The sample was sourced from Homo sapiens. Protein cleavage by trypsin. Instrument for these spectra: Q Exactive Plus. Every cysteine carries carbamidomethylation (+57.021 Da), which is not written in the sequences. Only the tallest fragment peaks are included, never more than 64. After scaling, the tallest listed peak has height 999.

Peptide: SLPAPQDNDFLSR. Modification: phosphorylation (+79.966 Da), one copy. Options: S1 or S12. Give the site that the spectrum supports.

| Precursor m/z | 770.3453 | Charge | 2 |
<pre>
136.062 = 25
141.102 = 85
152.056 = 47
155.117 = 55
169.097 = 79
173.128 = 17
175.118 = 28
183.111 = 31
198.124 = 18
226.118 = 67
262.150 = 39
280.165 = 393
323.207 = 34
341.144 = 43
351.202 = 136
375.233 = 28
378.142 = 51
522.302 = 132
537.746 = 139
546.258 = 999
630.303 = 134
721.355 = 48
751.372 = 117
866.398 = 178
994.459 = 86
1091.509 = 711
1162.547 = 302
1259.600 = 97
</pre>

The position is S1, as in S(ph)LPAPQDNDFLSR. The signal assigned to y(9)^2 at 546.258, y(9) at 1091.509 and y(10) at 1162.547 is compatible with S1 and not with S12.

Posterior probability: 0.99
Labelled peaks: y(1) = 175.12 | y(2) = 262.15 | y(3) = 375.23 | y(4) = 522.30 | y(6) = 751.37 | y(7) = 866.40 | y(8) = 994.46 | y(9) = 1091.51 | y(9)^2 = 546.26 | y(10) = 1162.55 | y(11) = 1259.60 | y(11)^2 = 630.30 | b(3) = 378.14 | y(9)-17^2 = 537.75 | b(2)-98 = 183.11 | b(3)-98 = 280.17 | b(4)-98 = 351.20 | prec-98^2 = 721.36 | internal-PA-28 = 141.10 | internal-PA = 169.10 | internal-PQ-28 = 198.12 | internal-PQ = 226.12 | internal-PQD = 341.14